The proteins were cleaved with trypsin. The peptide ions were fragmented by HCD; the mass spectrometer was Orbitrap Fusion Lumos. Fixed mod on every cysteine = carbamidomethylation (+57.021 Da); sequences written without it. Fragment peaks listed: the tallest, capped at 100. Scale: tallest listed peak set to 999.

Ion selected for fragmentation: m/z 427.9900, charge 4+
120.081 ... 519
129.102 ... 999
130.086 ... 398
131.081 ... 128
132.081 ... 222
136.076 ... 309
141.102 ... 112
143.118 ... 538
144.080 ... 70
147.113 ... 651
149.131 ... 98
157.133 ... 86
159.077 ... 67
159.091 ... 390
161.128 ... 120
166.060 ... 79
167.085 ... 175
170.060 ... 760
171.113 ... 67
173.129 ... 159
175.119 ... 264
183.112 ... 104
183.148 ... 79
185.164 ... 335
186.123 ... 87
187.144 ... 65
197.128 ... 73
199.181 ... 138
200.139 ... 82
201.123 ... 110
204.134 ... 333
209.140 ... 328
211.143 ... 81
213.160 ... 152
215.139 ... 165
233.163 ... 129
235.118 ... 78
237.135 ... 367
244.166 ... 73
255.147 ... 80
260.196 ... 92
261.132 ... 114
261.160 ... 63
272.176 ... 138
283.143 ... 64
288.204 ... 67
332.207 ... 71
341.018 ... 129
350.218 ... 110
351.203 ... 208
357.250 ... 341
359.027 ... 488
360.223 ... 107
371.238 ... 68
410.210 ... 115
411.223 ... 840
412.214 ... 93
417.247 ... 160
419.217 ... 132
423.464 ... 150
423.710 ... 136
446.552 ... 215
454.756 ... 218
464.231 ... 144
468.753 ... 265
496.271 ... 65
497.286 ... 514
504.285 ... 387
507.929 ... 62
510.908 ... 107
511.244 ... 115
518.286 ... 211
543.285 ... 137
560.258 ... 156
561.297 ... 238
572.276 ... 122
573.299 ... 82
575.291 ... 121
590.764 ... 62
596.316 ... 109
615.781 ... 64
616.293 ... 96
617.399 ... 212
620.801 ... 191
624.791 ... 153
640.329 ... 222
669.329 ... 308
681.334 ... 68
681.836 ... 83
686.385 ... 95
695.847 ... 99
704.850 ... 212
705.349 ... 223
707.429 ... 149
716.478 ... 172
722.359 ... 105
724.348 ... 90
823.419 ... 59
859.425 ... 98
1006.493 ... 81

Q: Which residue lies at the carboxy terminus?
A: Lysine [K].

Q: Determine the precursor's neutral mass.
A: A neutral mass of 1707.931 Da follows from (m/z − 1.00728) × 4.

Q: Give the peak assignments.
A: y1 at 147.113 | y2 at 204.134 | y4 at 360.223 | y5 at 417.247 | y6 at 504.285 | y7 at 561.297 | b5 at 724.348 | b6 2+ at 419.217 | b7 2+ at 468.753 | b8 2+ at 518.286 | y1-H2O at 129.102 | y1-NH3 at 130.086 | y2-H2O at 186.123 | y7-H2O at 543.285 | b6-H2O 2+ at 410.210 | Y immonium at 136.076

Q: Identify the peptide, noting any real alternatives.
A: M(+15.99)REYKLVVLGSGGVGK
Estimated confidence: very strong, 99%
Apparently also in the isolation window: HVLFPLK/2 at m/z 427.27, with b2 at 237.135 | y2 at 260.196 | b3 at 350.218 | y3 at 357.250 | b4 at 497.286 | y5 at 617.399